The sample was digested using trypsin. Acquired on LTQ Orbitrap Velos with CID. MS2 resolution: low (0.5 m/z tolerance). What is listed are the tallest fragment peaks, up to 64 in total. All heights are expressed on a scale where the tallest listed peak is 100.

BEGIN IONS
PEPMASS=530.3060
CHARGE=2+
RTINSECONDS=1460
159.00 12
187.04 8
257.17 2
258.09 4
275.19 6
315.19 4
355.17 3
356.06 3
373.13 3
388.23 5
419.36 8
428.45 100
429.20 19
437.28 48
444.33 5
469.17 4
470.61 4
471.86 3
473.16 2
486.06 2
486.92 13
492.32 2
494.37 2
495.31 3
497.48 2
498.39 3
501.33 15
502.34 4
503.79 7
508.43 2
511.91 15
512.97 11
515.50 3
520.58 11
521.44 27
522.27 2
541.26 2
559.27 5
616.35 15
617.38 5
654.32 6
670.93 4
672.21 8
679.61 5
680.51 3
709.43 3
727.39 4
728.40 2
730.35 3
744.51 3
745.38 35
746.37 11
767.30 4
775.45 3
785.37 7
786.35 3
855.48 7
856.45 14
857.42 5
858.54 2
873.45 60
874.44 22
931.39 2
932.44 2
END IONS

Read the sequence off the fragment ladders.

The precursor appears at m/z 530.3060 with charge 2+; its neutral mass is 1058.597 Da.

The y series is read from the C-terminus and starts from water plus a proton (19.018):
y2 275.19: +256.17 = tentatively K/Q + K/Q
y3 388.23: +113.04 = L/I
y4 501.33: +113.10 = L/I
y5 616.35: +115.02 = D
y6 745.38: +129.03 = E
y7 873.45: +128.07 = K/Q
Gap from the last y ion to MH+: 186.15 = a gap (could be W, or A + D, or E + G, or S + V, in either order)

Series: b; read from: N-terminus; start: a proton (1.007):
b? 187.04: +186.03 = a gap (could be W, or A + D, or E + G, or S + V, in either order)
b? 315.19: +128.15 = K/Q
b? 559.27: +244.08 = a gap (could be D + E, or F + P, or L/I + M, or M(+15.99) + P, in either order)
b? 672.21: +112.94 = L/I
b? 785.37: +113.16 = L/I
The whole peptide (MH+ - H2O) lies 256.22 above the last b ion, matching tentatively K/Q + K/Q

The steps fix <186.03>(K/Q)EDLL<256.17>, where a mass stands for residues that they leave open. Mass does not tell L from I, so L stands for either.

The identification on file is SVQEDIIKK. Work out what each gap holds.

186.03: SV, 186.100 by calculation
256.17: KK, 256.190 by calculation
Total: 1058.597 Da calculated, 1058.597 Da from the precursor.

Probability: 99%
Peak annotations: y7-H2O 2+ at 428.45, y7 at 873.45, y7 2+ at 437.28, y6 at 745.38, prec-H2O 2+ at 521.44, y7 isotope at 874.44, y4 at 501.33, y5 at 616.35, y7-NH3 at 856.45, y8 2+ at 486.92, a2 at 159.00, y6 isotope at 746.37, b6 at 672.21, b2 at 187.04, y7-H2O at 855.48, b7 at 785.37, y2 at 275.19, b6-H2O at 654.32, b5 at 559.27, y5 isotope at 617.38, y7-NH3 isotope at 857.42, y3 at 388.23, b7-H2O at 767.30, y2-NH3 at 258.09, y4 isotope at 502.34, y6-H2O at 727.39, b3 at 315.19, b7 isotope at 786.35, y6 2+ at 373.13, b5-H2O at 541.26, y2-H2O at 257.17